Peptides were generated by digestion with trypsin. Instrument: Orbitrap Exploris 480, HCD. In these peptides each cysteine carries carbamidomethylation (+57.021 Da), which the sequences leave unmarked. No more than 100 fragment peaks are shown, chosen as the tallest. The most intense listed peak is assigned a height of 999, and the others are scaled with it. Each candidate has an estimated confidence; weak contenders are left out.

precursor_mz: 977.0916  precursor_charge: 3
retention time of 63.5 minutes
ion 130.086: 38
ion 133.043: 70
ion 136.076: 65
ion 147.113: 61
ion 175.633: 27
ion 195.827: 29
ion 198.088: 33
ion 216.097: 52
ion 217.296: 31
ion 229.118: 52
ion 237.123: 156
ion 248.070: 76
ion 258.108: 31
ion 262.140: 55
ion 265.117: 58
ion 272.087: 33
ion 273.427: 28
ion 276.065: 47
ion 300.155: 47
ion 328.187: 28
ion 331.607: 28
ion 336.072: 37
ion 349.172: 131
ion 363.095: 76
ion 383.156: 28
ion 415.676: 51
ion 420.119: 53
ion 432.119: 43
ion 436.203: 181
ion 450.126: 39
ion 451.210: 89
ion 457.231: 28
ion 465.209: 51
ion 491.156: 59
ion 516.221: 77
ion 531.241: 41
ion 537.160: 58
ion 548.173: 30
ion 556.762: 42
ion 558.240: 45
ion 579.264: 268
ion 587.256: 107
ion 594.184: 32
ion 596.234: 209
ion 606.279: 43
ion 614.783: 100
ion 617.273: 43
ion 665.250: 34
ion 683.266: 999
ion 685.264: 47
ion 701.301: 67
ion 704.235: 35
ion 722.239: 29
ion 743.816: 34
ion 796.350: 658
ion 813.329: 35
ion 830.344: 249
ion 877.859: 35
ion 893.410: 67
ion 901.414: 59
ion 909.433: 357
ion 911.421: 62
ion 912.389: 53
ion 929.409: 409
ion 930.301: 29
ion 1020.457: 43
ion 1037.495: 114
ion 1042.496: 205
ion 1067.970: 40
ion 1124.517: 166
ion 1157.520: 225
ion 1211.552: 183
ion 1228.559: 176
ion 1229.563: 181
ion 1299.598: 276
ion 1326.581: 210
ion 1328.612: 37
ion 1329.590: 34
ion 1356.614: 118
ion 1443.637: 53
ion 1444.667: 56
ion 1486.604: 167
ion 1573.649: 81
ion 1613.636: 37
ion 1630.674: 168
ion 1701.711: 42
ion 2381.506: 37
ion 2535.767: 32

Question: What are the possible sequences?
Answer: TYGGHANEVLDAAGSCDSSQIISCSSDK (confident, 99%)

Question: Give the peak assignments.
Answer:
- 147.113: y1
- 262.140: y2
- 349.172: y3
- 436.203: y4
- 596.234: y5
- 683.266: y6
- 796.350: y7
- 909.433: y8
- 1037.495: y9
- 1124.517: y10
- 1211.552: y11
- 606.279: y11++
- 1326.581: y12
- 1486.604: y13
- 743.816: y13++
- 1573.649: y14
- 1630.674: y15
- 1701.711: y16
- 265.117: b2
- 516.221: b5
- 587.256: b6
- 701.301: b7
- 830.344: b8
- 415.676: b8++
- 929.409: b9
- 465.209: b9++
- 1042.496: b10
- 1157.520: b11
- 579.264: b11++
- 1228.559: b12
- 614.783: b12++
- 1299.598: b13
- 1356.614: b14
- 1443.637: b15
- 130.086: y1-NH3
- 665.250: y6-H2O
- 1020.457: y9-NH3
- 1613.636: y15-NH3
- 912.389: b9-NH3
- 237.123: a2
- 901.414: a9
- 198.088: internal SQ-H2O
- 216.097: internal SQ
- 229.118: internal EV
- 248.070: internal SC
- 258.108: internal DAA
- 276.065: internal CD
- 300.155: internal LDA
- 328.187: internal VLD
- 363.095: internal SCD
- 420.119: internal GSCD
- 450.126: internal SCDS
- 457.231: internal EVLD
- 133.043: imm. C(cam)
- 136.076: imm. Y
- 1229.563: b12 iso1

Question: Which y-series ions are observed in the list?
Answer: y1, y2, y3, y4, y5, y6, y7, y8, y9, y10, y11, y12, y13, y14, y15 and y16.